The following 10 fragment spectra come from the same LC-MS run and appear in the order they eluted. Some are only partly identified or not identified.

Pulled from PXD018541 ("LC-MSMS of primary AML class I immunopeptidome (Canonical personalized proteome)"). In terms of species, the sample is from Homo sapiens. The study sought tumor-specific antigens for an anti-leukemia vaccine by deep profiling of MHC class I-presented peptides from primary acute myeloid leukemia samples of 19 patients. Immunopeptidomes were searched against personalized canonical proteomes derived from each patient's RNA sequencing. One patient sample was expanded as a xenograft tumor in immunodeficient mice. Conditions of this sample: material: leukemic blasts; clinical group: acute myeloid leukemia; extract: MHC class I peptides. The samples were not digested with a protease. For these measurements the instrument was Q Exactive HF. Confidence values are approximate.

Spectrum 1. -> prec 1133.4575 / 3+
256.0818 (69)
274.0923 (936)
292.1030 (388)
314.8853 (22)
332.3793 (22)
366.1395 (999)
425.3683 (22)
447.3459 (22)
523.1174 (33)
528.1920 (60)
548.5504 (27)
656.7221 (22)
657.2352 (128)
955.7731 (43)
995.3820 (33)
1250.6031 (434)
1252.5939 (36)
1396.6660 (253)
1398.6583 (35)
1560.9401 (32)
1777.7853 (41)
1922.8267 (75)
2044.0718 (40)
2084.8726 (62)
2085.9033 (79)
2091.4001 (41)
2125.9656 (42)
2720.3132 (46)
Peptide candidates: unassigned

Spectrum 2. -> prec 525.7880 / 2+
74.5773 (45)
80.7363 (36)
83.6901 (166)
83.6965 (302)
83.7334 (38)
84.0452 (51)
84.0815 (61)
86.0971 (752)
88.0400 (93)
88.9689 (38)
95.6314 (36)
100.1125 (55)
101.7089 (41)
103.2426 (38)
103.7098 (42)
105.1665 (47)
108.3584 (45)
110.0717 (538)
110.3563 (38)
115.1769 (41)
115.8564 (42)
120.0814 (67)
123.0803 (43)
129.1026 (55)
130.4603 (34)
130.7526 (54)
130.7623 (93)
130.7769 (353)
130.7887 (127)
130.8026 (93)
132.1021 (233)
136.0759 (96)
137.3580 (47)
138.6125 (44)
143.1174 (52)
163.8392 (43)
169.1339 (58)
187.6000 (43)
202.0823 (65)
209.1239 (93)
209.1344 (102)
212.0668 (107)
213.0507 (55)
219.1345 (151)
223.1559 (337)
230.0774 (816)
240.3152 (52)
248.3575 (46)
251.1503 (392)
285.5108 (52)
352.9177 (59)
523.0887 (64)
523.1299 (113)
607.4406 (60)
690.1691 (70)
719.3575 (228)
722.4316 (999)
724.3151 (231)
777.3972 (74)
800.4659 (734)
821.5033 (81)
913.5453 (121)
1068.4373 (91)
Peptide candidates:
1. DNVPRHLSL [fairly confident]
Chemical formula: C45H75N15O14; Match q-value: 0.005; Protein's organism: Homo sapiens; Order not shown by the fragments: D1-N2, P4-H6
Ion assignments: 86.0971 [imm. L/I], 88.0400 [a1], 110.0717 [imm. H], 132.1021 [y1], 202.0823 [a2], 212.0668 [b2-H2O], 213.0507 [b2-NH3], 219.1345 [y2], 223.1559 [internal-HL-CO], 230.0774 [b2], 251.1503 [internal-HL], 719.3575 [b6], 722.4316 [y6], 821.5033 [y7]

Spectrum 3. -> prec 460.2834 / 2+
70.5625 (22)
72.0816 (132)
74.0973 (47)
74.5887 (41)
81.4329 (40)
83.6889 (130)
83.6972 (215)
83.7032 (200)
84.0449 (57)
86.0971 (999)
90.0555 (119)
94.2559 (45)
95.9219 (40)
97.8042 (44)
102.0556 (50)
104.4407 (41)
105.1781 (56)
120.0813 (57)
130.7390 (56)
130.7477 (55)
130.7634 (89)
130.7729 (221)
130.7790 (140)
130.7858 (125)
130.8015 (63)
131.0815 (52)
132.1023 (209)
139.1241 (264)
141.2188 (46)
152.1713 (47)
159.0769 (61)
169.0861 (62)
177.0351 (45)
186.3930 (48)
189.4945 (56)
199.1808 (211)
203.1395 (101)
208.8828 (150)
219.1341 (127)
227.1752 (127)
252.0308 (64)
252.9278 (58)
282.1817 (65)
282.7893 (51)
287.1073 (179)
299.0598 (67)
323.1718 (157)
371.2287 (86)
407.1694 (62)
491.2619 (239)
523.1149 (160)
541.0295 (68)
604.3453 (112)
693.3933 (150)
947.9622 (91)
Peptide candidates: no peptide assigned

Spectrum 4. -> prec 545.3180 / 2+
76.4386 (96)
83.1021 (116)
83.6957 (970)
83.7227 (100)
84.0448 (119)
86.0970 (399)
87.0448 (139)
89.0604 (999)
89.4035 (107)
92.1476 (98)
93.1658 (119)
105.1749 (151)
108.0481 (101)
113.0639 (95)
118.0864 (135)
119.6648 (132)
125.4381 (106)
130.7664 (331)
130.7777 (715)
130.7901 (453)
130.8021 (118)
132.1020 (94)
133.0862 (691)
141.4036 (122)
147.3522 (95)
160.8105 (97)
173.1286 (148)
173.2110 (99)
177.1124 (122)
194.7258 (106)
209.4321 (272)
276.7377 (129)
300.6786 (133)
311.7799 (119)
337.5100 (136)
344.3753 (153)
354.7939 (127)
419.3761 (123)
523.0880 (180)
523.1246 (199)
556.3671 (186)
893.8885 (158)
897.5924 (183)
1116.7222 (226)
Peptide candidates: unassigned

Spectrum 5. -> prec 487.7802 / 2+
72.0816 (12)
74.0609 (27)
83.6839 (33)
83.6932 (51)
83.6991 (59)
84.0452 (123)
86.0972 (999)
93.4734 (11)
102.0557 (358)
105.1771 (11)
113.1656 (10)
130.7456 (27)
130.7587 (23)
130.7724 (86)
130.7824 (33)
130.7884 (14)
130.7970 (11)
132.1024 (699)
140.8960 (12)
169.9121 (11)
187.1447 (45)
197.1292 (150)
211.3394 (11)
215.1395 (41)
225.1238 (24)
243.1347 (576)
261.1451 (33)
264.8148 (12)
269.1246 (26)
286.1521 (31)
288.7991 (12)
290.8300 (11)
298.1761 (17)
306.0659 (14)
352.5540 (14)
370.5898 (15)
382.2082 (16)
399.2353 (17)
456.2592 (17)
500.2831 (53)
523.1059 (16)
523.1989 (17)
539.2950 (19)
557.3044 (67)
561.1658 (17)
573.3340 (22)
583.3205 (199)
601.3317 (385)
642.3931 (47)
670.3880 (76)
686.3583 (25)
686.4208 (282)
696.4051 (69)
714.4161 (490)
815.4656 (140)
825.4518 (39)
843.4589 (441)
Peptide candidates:
1. ERLTTLEL [fairly confident]
Chemical formula: C42H75N11O15; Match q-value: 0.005; Protein's organism: Homo sapiens; Order not shown by the fragments: E1-R2
Ion assignments: 74.0609 [imm. T], 84.0452 [imm. E-H2O], 86.0972 [imm. L/I], 102.0557 [a1], 132.1024 [y1], 187.1447 [internal-LT-CO], 197.1292 [internal-LT-H2O], 215.1395 [internal-LT], 243.1347 [y2-H2O], 261.1451 [y2], 269.1246 [b2-NH3], 286.1521 [b2], 382.2082 [b3-NH3], 399.2353 [b3], 500.2831 [b4], 573.3340 [a5], 583.3205 [b5-H2O], 601.3317 [b5], 686.4208 [a6], 696.4051 [b6-H2O], 714.4161 [b6], 815.4656 [a7], 825.4518 [b7-H2O], 843.4589 [b7]

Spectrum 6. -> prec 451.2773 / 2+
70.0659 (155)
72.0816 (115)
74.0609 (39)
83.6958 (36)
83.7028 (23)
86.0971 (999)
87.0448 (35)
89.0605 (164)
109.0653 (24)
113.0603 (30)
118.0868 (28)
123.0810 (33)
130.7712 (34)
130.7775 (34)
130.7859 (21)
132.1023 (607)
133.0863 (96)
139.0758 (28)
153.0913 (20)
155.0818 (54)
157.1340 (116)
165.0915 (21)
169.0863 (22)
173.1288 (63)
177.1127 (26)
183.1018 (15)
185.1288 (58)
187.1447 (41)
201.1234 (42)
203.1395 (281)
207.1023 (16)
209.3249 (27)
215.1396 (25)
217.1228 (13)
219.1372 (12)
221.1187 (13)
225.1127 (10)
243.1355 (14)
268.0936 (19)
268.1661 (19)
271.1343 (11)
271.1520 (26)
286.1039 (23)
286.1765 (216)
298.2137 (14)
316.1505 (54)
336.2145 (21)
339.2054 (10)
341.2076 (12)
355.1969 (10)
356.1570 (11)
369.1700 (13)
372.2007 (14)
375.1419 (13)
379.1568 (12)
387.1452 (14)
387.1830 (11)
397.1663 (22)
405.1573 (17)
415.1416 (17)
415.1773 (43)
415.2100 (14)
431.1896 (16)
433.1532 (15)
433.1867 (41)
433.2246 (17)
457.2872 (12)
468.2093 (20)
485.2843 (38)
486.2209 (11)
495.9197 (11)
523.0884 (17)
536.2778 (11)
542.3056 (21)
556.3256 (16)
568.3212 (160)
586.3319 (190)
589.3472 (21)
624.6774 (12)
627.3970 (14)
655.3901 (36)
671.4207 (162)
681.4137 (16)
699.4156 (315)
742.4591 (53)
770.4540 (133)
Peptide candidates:
1. NRTLTLAL [tentative]
2. NRTITIAL [tentative]
Ion assignments under the best match: 74.0609 [imm. T], 86.0971 [imm. L/I], 132.1023 [y1], 185.1288 [y2-H2O], 187.1447 [internal-TL-CO], 203.1395 [y2], 215.1396 [internal-TL], 268.1661 [internal-TLA-H2O], 271.1520 [b2], 286.1765 [internal-TLA], 298.2137 [y3-H2O], 341.2076 [b6-H2O++], 372.2007 [b3], 457.2872 [a4], 485.2843 [b4], 568.3212 [b5-H2O], 586.3319 [b5], 671.4207 [a6], 699.4156 [b6], 742.4591 [a7], 770.4540 [b7]

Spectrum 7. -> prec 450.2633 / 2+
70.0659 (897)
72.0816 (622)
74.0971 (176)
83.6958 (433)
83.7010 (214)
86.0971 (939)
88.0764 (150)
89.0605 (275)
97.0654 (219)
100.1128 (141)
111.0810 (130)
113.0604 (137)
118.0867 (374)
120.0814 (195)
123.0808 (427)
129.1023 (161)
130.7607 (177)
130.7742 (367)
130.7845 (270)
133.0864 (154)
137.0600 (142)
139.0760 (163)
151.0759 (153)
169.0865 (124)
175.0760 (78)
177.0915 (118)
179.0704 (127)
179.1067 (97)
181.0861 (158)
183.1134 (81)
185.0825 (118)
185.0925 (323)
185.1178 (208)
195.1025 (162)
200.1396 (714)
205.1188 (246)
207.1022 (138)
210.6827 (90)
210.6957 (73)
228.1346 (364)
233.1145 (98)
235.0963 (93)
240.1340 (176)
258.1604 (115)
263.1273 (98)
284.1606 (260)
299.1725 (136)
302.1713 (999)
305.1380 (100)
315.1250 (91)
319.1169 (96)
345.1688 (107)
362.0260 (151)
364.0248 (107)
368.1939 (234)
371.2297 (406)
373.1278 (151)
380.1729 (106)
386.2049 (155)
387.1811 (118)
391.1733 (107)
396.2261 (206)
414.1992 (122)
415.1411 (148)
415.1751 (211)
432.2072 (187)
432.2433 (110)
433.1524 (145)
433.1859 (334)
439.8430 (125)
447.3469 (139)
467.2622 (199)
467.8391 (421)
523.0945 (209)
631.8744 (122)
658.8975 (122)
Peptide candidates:
1. NLASVLPSV [fairly confident]
Chemical formula: C40H70N10O13; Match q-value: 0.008; Protein's organism: Homo sapiens; Order not shown by the fragments: N1-L2, V5-L6
Ion assignments: 70.0659 [imm. P], 72.0816 [imm. V], 86.0971 [imm. L/I], 118.0867 [y1], 200.1396 [a2], 205.1188 [y2], 228.1346 [b2], 284.1606 [y3-H2O], 299.1725 [b3], 302.1713 [y3], 368.1939 [b4-H2O], 371.2297 [internal-LASV], 386.2049 [b4], 467.2622 [b5-H2O]

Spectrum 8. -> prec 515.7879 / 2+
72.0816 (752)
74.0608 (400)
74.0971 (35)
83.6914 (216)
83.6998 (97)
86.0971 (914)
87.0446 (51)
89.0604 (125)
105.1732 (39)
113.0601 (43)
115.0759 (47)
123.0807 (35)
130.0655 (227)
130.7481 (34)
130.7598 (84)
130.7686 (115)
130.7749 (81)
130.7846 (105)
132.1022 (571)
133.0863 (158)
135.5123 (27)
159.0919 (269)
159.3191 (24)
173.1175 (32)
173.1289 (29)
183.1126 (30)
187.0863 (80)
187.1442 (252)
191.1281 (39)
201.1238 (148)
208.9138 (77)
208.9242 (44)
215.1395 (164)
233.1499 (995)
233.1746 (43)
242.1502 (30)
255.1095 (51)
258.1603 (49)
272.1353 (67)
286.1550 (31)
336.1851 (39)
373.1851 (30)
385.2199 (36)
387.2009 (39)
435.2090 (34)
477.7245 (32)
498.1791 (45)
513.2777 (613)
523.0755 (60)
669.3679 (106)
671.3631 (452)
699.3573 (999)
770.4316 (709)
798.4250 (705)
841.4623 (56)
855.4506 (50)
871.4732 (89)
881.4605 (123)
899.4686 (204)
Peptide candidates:
1. DRLQWVTI [fairly confident]
Chemical formula: C47H75N13O13; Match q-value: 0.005; Protein's organism: Homo sapiens; Order not shown by the fragments: D1-R2
Ion assignments: 72.0816 [imm. V], 74.0608 [imm. T], 86.0971 [imm. L/I], 132.1022 [y1], 159.0919 [imm. W], 173.1289 [internal-VT-CO], 183.1126 [internal-VT-H2O], 201.1238 [internal-VT], 215.1395 [y2-H2O], 233.1499 [y2], 242.1502 [internal-LQ], 255.1095 [b2-NH3], 258.1603 [internal-WV-CO], 272.1353 [b2], 286.1550 [internal-WV], 385.2199 [b3], 387.2009 [internal-WVT], 513.2777 [b4], 671.3631 [a5], 699.3573 [b5], 770.4316 [a6], 798.4250 [b6], 871.4732 [a7], 881.4605 [b7-H2O], 899.4686 [b7]

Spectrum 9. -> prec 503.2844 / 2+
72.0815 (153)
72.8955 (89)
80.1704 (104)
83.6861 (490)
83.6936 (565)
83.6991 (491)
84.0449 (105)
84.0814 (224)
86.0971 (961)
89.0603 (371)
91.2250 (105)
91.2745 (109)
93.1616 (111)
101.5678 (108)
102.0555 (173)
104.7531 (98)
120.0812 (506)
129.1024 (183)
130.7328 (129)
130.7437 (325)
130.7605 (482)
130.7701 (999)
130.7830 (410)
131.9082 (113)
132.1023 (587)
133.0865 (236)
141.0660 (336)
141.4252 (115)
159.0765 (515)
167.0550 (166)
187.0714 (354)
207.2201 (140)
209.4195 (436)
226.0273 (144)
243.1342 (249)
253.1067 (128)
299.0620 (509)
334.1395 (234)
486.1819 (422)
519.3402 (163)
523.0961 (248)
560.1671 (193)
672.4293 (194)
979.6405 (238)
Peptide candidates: no reliable match

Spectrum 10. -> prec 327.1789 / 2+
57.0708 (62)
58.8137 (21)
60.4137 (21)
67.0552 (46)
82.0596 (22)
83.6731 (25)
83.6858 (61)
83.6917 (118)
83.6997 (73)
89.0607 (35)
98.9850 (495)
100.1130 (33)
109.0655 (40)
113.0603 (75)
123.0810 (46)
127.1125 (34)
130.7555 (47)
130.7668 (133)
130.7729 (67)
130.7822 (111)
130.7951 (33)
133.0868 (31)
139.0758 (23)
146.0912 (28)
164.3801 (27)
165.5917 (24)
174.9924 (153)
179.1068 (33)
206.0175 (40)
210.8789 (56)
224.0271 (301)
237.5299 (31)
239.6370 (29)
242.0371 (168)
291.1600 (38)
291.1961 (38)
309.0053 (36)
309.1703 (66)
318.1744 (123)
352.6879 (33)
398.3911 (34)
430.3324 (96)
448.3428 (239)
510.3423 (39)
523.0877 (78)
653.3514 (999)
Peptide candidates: unassigned